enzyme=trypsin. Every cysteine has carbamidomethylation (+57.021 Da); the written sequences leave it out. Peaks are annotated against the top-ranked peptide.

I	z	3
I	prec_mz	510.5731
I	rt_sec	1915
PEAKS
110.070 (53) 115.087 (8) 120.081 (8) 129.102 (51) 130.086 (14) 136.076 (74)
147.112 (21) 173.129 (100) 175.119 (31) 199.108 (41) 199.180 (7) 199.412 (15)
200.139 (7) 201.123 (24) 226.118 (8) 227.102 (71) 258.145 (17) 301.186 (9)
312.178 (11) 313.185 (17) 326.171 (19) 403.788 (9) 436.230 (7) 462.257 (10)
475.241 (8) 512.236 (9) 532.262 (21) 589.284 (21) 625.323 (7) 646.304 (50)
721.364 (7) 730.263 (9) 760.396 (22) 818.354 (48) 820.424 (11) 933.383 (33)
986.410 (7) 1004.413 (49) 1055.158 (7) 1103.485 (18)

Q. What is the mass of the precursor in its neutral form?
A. Evaluating 3 × (m/z − 1.00728) gives 1528.697 Da.

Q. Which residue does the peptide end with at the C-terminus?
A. Arginine (R).

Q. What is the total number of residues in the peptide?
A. A total of 15 residues.

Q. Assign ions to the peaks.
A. 175.119: y(1) | 312.178: y(2) | 475.241: y(3) | 532.262: y(4) | 589.284: y(5) | 646.304: y(6) | 818.354: y(8) | 933.383: y(9) | 1004.413: y(10) | 1103.485: y(11) | 201.123: b(2) | 986.410: y(10)-H2O | 173.129: a(2) | 199.108: internal PE-CO | 227.102: internal PE | 326.171: internal PEV | 512.236: internal PEVAD | 110.070: immonium H | 136.076: immonium Y

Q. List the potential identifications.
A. {"SLPEVADGDGGGYHR": "almost certain, 99%"}

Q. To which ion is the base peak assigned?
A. The signal at m/z 173.129 is annotated a(2): the first 2 residues (SL), charge 1+, minus CO.

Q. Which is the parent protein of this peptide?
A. Putative dishevelled (A0A5K4EAQ4), residues 453 to 467; it is shared, with other genes numbering 2.

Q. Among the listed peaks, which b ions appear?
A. b2.

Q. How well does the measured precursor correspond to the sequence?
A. A theoretical m/z of 510.5708 puts the error at +4.5 ppm.